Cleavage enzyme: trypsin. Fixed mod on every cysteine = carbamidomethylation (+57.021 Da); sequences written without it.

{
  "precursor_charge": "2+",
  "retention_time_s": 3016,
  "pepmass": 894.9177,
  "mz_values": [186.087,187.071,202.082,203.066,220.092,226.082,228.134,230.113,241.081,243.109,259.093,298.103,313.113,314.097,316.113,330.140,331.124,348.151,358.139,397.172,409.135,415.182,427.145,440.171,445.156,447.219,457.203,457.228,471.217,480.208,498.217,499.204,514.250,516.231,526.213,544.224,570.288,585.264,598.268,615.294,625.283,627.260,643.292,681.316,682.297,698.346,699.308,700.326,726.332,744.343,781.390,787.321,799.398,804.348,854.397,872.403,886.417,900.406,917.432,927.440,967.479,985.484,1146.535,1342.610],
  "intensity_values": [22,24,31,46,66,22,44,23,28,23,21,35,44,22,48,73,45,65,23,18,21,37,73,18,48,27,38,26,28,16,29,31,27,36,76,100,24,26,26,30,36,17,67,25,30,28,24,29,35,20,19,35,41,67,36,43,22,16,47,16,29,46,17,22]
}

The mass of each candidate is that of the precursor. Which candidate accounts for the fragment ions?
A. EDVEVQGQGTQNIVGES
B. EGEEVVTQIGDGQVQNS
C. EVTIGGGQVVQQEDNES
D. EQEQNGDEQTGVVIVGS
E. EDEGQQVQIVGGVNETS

Option B. Matched ions (b and y): 1 for A, 15 for B, 0 for C, 0 for D and 0 for E.

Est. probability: 99%
Ion assignments:
186.087 → GQ internal
187.071 → b2
202.082 → y2-H2O
203.066 → y2-NH3
220.092 → y2
228.134 → QV internal
230.113 → TQ internal
241.081 → EE-H2O internal
243.109 → QN internal
259.093 → EE internal
298.103 → b3-H2O
316.113 → b3
330.140 → y3-H2O
331.124 → y3-NH3
348.151 → y3
415.182 → GEEV internal
427.145 → b4-H2O
445.156 → b4
447.219 → y4
457.228 → EEVV internal
516.231 → a5
526.213 → b5-H2O
544.224 → b5
615.294 → a6
625.283 → b6-H2O
643.292 → b6
726.332 → b7-H2O
744.343 → b7
787.321 → y8-NH3
804.348 → y8
872.403 → b8
900.406 → y9-NH3
917.432 → y9
967.479 → b9-H2O
985.484 → b9
1146.535 → y11
1342.610 → b13